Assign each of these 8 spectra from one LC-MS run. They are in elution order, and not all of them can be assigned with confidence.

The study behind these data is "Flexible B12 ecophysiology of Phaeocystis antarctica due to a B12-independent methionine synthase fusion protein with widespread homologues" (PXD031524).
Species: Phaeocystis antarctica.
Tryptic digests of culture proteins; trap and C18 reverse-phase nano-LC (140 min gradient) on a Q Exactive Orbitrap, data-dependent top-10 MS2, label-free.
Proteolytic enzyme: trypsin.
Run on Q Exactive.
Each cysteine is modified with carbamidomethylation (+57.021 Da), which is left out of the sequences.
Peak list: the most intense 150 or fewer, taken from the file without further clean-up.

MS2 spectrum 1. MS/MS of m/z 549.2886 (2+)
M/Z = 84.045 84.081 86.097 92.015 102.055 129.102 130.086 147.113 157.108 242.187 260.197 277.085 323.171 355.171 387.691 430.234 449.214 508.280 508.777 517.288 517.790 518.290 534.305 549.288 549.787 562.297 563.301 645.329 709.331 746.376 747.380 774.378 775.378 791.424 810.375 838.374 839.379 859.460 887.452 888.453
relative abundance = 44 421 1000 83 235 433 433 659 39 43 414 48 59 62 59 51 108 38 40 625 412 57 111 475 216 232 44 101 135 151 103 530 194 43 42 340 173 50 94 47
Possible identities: unassigned

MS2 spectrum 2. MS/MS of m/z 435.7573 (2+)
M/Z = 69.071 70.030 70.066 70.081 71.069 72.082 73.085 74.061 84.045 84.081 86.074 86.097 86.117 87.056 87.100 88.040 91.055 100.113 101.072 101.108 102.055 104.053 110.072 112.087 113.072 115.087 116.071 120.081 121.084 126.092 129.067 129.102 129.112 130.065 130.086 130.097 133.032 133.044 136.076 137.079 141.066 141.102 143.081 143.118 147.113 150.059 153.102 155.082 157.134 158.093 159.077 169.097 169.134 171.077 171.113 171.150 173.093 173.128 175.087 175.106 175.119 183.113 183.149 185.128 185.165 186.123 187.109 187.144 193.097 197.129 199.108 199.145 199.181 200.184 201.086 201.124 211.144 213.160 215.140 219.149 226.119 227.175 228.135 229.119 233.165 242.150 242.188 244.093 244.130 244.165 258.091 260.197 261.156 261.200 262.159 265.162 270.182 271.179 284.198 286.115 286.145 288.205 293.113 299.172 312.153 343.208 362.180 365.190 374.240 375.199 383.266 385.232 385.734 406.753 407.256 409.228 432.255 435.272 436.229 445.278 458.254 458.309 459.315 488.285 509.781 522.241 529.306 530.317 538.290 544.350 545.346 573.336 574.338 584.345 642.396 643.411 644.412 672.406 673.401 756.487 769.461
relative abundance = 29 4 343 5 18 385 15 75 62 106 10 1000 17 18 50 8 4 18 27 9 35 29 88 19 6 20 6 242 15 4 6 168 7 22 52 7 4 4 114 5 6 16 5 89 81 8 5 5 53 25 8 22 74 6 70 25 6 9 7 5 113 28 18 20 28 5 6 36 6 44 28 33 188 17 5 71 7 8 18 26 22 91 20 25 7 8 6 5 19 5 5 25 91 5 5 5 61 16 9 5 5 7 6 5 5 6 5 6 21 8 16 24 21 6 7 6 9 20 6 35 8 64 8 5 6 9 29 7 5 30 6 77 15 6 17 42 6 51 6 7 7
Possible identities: no reliable match

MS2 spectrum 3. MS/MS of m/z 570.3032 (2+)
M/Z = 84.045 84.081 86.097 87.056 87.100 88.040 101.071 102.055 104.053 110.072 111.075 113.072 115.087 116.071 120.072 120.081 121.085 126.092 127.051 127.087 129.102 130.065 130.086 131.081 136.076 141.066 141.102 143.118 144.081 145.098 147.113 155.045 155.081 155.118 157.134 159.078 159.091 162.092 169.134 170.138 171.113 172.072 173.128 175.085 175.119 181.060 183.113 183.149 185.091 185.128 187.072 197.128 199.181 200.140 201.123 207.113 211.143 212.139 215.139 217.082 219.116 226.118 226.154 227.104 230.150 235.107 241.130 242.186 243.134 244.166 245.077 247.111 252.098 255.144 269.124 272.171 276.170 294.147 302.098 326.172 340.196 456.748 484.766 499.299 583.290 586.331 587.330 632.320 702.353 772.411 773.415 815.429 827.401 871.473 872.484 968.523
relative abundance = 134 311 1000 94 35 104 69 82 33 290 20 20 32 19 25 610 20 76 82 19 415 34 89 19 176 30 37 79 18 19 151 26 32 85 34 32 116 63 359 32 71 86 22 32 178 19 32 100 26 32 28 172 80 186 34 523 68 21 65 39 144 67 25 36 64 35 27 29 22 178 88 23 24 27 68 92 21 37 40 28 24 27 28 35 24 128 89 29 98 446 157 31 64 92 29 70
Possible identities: none found

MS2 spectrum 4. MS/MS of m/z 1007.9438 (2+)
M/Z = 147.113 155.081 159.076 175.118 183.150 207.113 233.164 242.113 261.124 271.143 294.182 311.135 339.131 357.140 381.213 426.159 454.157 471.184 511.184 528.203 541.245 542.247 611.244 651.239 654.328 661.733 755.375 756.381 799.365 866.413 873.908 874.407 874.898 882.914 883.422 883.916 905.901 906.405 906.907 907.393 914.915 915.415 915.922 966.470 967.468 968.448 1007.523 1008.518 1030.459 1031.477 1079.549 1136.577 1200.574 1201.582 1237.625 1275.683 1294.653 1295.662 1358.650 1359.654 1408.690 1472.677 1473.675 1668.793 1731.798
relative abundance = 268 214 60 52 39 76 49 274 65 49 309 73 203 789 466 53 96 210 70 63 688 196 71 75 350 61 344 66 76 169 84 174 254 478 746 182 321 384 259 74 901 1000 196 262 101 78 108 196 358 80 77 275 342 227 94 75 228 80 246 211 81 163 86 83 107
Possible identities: unknown

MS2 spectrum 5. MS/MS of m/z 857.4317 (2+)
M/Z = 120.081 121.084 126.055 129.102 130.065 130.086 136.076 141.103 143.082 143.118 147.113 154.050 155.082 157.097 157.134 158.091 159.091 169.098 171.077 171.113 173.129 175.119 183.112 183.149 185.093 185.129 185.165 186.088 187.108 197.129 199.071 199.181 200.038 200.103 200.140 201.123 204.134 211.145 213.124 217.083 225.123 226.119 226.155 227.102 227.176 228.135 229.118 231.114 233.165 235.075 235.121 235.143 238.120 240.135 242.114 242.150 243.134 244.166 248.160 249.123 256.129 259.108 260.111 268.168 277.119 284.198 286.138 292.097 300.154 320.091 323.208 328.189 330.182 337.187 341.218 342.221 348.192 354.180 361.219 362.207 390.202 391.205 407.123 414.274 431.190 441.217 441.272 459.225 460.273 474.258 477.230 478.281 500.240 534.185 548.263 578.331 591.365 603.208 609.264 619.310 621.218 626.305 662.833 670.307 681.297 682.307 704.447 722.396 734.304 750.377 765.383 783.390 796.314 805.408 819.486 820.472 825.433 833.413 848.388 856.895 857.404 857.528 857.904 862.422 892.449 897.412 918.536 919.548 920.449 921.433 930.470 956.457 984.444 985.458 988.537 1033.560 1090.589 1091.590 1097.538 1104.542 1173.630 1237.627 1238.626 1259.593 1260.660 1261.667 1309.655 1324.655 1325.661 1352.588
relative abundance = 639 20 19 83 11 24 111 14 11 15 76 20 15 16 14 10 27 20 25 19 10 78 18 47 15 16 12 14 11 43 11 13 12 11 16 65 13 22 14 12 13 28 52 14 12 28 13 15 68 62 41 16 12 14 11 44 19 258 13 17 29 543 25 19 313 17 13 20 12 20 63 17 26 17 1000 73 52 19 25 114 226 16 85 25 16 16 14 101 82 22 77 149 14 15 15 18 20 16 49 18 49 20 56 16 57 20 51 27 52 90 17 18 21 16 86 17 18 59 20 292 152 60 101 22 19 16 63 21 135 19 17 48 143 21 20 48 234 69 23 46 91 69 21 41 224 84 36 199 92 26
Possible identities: not identified

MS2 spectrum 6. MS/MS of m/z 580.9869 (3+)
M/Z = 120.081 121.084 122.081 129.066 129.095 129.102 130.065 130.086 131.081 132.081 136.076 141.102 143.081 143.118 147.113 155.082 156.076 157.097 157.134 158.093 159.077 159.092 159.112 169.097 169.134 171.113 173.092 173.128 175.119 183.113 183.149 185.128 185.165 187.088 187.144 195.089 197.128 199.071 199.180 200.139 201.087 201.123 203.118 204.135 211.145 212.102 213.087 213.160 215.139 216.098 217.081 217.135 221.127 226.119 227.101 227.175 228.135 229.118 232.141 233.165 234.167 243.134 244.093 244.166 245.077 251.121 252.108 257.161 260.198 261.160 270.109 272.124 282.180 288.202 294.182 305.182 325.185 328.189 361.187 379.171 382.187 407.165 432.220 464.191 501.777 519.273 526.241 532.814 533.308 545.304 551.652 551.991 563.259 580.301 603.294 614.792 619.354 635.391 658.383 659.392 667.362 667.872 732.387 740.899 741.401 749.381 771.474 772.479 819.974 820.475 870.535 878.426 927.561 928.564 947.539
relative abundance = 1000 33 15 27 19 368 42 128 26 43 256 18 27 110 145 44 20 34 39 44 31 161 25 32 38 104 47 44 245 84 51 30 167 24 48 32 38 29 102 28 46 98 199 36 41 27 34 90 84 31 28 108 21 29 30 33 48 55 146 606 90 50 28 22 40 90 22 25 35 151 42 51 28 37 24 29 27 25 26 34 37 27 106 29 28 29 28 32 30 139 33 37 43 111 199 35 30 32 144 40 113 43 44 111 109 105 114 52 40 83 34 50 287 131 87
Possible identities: no reliable match

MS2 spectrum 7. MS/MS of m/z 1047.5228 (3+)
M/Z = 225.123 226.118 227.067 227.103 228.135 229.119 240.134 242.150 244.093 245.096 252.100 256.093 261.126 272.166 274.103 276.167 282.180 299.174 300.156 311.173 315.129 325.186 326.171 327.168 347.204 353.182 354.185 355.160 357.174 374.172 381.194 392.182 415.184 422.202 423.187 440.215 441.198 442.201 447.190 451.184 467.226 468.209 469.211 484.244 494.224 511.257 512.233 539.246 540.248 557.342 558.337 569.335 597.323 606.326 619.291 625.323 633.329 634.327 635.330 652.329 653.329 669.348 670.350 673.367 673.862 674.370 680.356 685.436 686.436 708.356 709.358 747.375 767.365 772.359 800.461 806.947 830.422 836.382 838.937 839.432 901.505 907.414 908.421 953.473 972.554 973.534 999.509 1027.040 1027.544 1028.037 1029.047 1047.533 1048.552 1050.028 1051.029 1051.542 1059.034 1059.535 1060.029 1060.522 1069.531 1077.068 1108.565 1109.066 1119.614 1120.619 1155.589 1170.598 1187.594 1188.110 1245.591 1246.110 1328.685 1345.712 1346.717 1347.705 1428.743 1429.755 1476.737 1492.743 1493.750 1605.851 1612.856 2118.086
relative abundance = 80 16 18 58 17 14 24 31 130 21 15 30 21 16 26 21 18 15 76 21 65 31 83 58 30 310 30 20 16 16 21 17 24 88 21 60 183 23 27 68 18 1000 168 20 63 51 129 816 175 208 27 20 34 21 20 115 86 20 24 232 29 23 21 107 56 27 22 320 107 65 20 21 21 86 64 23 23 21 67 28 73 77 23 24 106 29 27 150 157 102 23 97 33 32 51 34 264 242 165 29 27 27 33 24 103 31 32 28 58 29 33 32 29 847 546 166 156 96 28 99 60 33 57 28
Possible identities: no reliable match

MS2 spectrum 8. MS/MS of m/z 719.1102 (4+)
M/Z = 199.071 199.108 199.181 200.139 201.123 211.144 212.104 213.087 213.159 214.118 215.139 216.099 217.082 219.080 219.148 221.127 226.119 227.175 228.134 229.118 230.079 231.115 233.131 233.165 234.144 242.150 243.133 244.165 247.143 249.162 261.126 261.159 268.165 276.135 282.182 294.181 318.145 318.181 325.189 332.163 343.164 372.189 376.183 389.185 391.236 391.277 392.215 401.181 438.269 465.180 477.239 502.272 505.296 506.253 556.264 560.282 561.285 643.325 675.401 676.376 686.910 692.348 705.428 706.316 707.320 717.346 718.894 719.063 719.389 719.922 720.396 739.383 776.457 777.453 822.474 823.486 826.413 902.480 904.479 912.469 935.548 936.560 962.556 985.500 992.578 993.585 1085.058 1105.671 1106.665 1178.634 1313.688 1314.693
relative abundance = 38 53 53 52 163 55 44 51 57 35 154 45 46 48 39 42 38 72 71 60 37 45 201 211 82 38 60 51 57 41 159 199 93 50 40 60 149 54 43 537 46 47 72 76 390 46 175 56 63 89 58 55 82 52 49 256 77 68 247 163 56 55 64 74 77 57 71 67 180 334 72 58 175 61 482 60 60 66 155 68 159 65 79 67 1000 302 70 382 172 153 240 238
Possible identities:
1. GGKPGYM[Oxidation]PTFSANVHPSPLNLWDPFK	90%
Modified residues: oxidation on M7
Molecular formula: C134H193N33O36S
Share of listed intensity explained: 16%
Peak annotations: 294.181 y2, 391.236 y3, 506.253 y4, 692.348 y5, 1313.688 y11, 826.413 y21+++, 560.282 b6, 707.320 b7, 902.480 y16-H2O++, 226.119 b3-NH3, 643.325 b7-CH4SO, 561.285 b6 isotope, 1314.693 y11 isotope